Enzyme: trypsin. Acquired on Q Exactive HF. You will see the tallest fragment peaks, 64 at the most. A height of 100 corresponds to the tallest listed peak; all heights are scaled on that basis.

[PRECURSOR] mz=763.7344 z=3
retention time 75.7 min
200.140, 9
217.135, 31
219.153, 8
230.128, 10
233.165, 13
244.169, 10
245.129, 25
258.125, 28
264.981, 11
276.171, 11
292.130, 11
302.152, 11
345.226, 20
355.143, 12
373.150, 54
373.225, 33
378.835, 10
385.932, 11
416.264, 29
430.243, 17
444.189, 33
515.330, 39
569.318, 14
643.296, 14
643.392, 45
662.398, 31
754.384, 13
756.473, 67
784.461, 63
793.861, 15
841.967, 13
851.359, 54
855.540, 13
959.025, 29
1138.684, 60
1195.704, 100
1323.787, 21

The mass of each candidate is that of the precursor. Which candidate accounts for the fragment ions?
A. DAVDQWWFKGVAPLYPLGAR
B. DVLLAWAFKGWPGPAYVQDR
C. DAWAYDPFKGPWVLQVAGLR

Candidate C.

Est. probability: 0.99
Annotated peaks: 345.23 y3, 416.26 y4, 515.33 y5, 643.39 y6, 756.47 y7, 855.54 y8, 1138.68 y10, 1195.70 y11, 1323.79 y12, 662.40 y12++, 784.46 y14++, 841.97 y15++, 959.03 y17++, 373.15 b3, 444.19 b4, 355.14 b3-H2O, 217.14 internal-PF-CO, 230.13 internal-AW-CO, 245.13 internal-PF, 258.13 internal-AW, 276.17 internal-FK, 373.23 internal-PFK, 430.24 internal-PFKG